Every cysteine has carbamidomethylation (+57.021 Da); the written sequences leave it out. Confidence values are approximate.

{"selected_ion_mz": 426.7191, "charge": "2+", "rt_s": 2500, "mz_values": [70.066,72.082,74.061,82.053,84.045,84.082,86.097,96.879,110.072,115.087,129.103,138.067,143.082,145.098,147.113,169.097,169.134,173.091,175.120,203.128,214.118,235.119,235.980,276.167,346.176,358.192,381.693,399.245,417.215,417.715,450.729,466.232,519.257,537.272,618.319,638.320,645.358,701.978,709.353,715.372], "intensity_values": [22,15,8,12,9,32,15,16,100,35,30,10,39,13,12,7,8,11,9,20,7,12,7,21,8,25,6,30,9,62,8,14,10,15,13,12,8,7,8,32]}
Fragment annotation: [(175.120, "y1"), (276.167, "y2"), (519.257, "y4"), (618.319, "y5"), (715.372, "y6"), (358.192, "y6++"), (235.119, "b2"), (417.715, "precursor-H2O++"), (70.066, "imm. P"), (72.082, "imm. V"), (74.061, "imm. T"), (84.045, "imm. E-H2O"), (110.072, "imm. H")]
Proposed peptide: HPVNETR [99%]
Explained intensity: 46%; Backbone bonds with an ion: 5 of 6; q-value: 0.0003; Protein: ATP-dependent permease PDR12 (PDR12, Q02785); Residues: 458-464; Taxon: Saccharomyces cerevisiae; Neutral mass: 851.424 Da
Probable co-eluting peptide: AAATAAM[+15.9949]TK (2+, m/z 426.22): b2 143.082, y1 147.113, b3 214.118, y4 466.232, y5 537.272, y6 638.320, y7 709.353

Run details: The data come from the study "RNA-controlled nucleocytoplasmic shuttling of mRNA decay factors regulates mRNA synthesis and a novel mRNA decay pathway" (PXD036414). Sample origin: Saccharomyces cerevisiae. The sample: treatment: anti-FLAG pull-down (bait Xrn1-FLAG); extract: SDS-PAGE in-gel tryptic digest. Proteins were subjected to digestion with trypsin. Spectra from Q Exactive, fragmentation method HCD.